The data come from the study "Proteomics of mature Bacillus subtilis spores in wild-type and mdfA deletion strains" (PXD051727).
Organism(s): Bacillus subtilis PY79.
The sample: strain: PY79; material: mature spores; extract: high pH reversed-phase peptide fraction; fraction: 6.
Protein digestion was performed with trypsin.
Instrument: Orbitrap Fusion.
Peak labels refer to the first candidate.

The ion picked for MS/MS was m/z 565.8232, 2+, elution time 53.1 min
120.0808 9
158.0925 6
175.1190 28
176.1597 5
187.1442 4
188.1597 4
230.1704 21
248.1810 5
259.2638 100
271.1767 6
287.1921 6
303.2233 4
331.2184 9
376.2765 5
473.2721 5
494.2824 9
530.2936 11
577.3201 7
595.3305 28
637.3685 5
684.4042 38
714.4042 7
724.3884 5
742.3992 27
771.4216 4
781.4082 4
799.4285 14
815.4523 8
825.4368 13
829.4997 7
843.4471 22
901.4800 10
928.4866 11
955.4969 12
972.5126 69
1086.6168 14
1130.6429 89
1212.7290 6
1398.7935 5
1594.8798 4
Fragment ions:
120.0808  imm. F
158.0925  y1-NH3
175.1190  y1
230.1704  cleaved tag
271.1767  y2-NH3
303.2233  a1
331.2184  b1
494.2824  b2
577.3201  b3-H2O
595.3305  b3
637.3685  y5
714.4042  a4
724.3884  b4-H2O
742.3992  b4
815.4523  a5
825.4368  b5-H2O
843.4471  b5
1130.6429  precursor
Match: [+229.1629]-TYTFTIR
Estimated confidence: 99%
PTMs: a TMT 6/10/11-plex tag on the N-terminus | Calculated mass: 1129.6334 Da | Mass error: -1.4 ppm | Share of listed intensity explained: 47% | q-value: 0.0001 | Observed mass: 1129.632 Da
Further peaks fit a co-eluting peptide: [+229.1629]-GWGM[+15.9949]VSADNIRPENLK[+229.1629] (4+, m/z 566.06): y1 376.2765, b2 473.2721, b3 530.2936, y5 829.4997, y8 1212.7290, y10 1398.7935